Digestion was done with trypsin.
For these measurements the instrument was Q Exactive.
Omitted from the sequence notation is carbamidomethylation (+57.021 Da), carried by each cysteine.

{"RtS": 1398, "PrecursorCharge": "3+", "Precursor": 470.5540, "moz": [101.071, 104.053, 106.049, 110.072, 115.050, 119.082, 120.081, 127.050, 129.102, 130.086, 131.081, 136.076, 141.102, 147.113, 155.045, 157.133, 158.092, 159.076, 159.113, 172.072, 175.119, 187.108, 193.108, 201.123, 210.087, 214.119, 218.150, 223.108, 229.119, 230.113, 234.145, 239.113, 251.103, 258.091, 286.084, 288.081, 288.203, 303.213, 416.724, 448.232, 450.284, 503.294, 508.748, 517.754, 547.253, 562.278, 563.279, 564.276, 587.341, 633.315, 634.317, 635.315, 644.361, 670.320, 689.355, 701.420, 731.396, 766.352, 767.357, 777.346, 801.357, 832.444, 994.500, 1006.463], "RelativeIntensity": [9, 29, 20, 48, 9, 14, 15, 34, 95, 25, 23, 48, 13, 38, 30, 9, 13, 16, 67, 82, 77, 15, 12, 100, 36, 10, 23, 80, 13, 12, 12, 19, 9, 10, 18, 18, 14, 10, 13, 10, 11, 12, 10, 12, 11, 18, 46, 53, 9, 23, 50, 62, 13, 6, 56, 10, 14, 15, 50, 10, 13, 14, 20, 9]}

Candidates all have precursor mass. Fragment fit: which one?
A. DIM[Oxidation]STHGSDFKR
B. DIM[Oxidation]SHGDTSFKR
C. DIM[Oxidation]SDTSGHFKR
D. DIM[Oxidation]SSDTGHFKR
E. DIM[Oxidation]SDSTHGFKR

Which one? C, DIM[Oxidation]SDTSGHFKR.

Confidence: 0.99
Assignments: 201.123 [a2]; 175.119 [y1]; 110.072 [imm(H)]; 104.053 [imm(M)]; 120.081 [imm(F)]; 731.396 [y6]; 832.444 [y7]; 229.119 [b2]; 644.361 [y5]; 416.724 [y7(2+)]; 158.092 [y1-17]; 517.754 [y9(2+)]; 450.284 [y3]; 508.748 [y9-18(2+)]; 303.213 [y2]; 587.341 [y4]